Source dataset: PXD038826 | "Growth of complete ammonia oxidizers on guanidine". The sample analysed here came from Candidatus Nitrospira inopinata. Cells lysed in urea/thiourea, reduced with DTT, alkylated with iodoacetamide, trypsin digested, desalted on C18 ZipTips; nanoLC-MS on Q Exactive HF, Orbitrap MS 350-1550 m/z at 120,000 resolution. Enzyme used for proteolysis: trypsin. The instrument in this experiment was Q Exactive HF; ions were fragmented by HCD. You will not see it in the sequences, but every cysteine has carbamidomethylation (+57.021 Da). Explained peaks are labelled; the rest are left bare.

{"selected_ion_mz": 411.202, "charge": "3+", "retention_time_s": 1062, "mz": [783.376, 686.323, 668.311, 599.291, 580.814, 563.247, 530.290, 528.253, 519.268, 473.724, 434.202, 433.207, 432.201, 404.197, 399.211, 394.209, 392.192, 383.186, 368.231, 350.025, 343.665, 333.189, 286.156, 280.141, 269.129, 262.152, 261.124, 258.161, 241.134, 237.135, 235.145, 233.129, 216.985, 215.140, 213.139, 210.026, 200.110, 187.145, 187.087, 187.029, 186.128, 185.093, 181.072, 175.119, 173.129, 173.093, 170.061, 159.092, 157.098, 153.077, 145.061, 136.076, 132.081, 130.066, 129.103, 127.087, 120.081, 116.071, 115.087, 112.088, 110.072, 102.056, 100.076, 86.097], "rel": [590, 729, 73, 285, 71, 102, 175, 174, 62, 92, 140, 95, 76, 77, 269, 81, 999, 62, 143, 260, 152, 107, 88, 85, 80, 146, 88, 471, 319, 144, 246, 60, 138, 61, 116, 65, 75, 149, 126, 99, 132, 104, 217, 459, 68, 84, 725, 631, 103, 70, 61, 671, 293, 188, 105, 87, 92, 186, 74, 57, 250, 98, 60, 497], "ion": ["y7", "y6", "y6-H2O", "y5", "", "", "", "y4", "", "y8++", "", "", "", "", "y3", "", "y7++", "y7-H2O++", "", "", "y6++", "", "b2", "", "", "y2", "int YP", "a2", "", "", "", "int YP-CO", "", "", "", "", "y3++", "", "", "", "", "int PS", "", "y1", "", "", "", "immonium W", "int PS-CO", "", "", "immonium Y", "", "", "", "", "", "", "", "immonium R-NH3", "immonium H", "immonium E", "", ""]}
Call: WVYPSAEHSR
Confidence in the match: 99%
Alternative assignments: n/a
Mods: none; Backbone bonds with an ion: 8 of 9; From protein: HD/PDEase domain-containing protein (NITINOP_3143, A0A0S4KUM5); Neutral mass: 1230.584 Da; Order not shown by the fragments: W1-V2